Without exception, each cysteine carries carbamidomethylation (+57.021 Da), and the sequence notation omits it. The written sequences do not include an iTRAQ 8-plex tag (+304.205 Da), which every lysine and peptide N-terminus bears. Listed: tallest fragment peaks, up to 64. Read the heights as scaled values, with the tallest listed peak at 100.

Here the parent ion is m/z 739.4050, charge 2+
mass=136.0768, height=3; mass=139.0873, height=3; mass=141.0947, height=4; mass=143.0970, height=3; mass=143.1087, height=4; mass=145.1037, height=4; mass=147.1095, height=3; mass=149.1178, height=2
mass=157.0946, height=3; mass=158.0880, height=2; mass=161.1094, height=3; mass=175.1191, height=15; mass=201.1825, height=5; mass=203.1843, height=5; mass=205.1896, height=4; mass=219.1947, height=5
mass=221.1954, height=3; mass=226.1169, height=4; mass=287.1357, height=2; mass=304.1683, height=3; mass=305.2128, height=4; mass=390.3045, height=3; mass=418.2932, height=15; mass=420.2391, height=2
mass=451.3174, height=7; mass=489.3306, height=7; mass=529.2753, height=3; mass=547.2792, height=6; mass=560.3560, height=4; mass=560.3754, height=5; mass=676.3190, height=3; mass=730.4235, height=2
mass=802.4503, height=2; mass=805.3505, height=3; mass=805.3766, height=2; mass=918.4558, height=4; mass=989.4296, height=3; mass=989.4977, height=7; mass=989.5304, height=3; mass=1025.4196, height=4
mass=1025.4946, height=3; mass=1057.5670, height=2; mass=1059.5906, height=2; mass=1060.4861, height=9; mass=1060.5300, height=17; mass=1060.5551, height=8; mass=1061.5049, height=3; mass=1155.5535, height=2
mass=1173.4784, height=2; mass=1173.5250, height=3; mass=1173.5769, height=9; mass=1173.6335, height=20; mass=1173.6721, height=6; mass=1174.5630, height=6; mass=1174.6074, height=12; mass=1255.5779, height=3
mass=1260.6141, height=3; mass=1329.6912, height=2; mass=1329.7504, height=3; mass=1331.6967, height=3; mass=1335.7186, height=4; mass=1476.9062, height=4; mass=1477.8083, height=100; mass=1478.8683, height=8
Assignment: LAAIEESGVER (high)
Modified residues: only the fixed ones
Formula: C56[13C]7H108N17[15N]O22
Precursor mass error: -9.2 ppm
Intensity explained: 24%
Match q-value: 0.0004
Taxon: Felis catus
Ions assigned:
mass=136.0768, height=3 (unknown); mass=139.0873, height=3 (unknown); mass=141.0947, height=4 (unknown); mass=143.0970, height=3 (unknown); mass=143.1087, height=4 (unknown); mass=145.1037, height=4 (unknown); mass=147.1095, height=3 (unknown); mass=149.1178, height=2 (unknown)
mass=157.0946, height=3 (unknown); mass=158.0880, height=2 (unknown); mass=161.1094, height=3 (unknown); mass=175.1191, height=15 (y1); mass=201.1825, height=5 (unknown); mass=203.1843, height=5 (unknown); mass=205.1896, height=4 (unknown); mass=219.1947, height=5 (unknown)
mass=221.1954, height=3 (unknown); mass=226.1169, height=4 (unknown); mass=287.1357, height=2 (y2-17); mass=304.1683, height=3 (unknown); mass=305.2128, height=4 (intact tag); mass=390.3045, height=3 (a1); mass=418.2932, height=15 (b1); mass=420.2391, height=2 (unknown)
mass=451.3174, height=7 (unknown); mass=489.3306, height=7 (b2); mass=529.2753, height=3 (y5-18); mass=547.2792, height=6 (y5); mass=560.3560, height=4 (unknown); mass=560.3754, height=5 (b3); mass=676.3190, height=3 (y6); mass=730.4235, height=2 (unknown)
mass=802.4503, height=2 (unknown); mass=805.3505, height=3 (unknown); mass=805.3766, height=2 (y7); mass=918.4558, height=4 (y8); mass=989.4296, height=3 (unknown); mass=989.4977, height=7 (y9); mass=989.5304, height=3 (unknown); mass=1025.4196, height=4 (unknown)
mass=1025.4946, height=3 (unknown); mass=1057.5670, height=2 (b8-18); mass=1059.5906, height=2 (unknown); mass=1060.4861, height=9 (unknown); mass=1060.5300, height=17 (y10); mass=1060.5551, height=8 (unknown); mass=1061.5049, height=3 (unknown); mass=1155.5535, height=2 (unknown)
mass=1173.4784, height=2 (unknown); mass=1173.5250, height=3 (unknown); mass=1173.5769, height=9 (unknown); mass=1173.6335, height=20 (unknown); mass=1173.6721, height=6 (unknown); mass=1174.5630, height=6 (unknown); mass=1174.6074, height=12 (unknown); mass=1255.5779, height=3 (unknown)
mass=1260.6141, height=3 (unknown); mass=1329.6912, height=2 (unknown); mass=1329.7504, height=3 (unknown); mass=1331.6967, height=3 (unknown); mass=1335.7186, height=4 (unknown); mass=1476.9062, height=4 (unknown); mass=1477.8083, height=100 (unknown); mass=1478.8683, height=8 (unknown)

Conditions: Sample from Felis catus. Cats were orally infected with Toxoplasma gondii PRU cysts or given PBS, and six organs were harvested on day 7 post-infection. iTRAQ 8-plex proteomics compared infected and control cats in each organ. Sample conditions: time: 7 days post-infection. The proteins had been digested by trypsin. Acquisition instrument: TripleTOF 5600.